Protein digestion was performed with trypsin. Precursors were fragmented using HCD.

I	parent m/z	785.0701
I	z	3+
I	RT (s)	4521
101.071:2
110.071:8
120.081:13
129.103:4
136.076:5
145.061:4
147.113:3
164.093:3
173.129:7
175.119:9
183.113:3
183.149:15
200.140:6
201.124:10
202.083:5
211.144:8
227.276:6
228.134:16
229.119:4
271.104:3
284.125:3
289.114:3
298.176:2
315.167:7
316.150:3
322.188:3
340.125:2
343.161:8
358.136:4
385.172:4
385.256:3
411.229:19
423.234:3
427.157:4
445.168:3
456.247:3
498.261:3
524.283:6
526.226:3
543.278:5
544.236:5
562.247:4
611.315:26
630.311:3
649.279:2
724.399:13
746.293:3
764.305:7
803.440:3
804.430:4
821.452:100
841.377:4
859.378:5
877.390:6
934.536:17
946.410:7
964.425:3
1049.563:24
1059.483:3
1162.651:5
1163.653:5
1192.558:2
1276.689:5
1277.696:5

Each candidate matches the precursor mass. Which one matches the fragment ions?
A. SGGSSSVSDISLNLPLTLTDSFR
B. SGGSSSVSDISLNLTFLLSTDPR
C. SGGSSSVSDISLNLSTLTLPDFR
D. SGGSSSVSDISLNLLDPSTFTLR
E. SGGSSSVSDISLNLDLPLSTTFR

Candidate E. Compare the matched b and y ions: 13 for A, 12 for B, 13 for C, 15 for D and 20 for E.

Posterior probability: 0.99
What each peak is: y7 (821.452) | y5 (611.315) | y9 (1049.563) | y7 2+ (411.229) | y8 (934.536) | int. LN (228.134) | int. LP-CO (183.149) | y6 (724.399) | Imm-F (120.081) | int. IS (201.124) | y1 (175.119) | int. NLD (343.161) | int. LP (211.144) | int. IS-CO (173.129) | b9 (764.305) | b11-H2O (946.410) | int. SLN (315.167) | int. LN-CO (200.140) | y4 (524.283) | b10 (877.390) | y11 13C (1277.696) | b10-H2O (859.378) | y10 13C (1163.653) | y11 (1276.689) | b7-H2O (544.236) | y10 (1162.651) | b3 (202.083) | y7-NH3 (804.430) | int. DI (229.119) | b7 (562.247) | b5-H2O (358.136) | b2 (145.061) | int. IS-H2O (183.113) | b4 (289.114) | int. LNLD (456.247) | b6-H2O (445.168) | y3 (423.234) | b11 (964.425) | y2 (322.188) | b4-H2O (271.104) | int. SDI (316.150) | y7-H2O (803.440) | b9-H2O (746.293) | b8 (649.279) | int. PLS (298.176)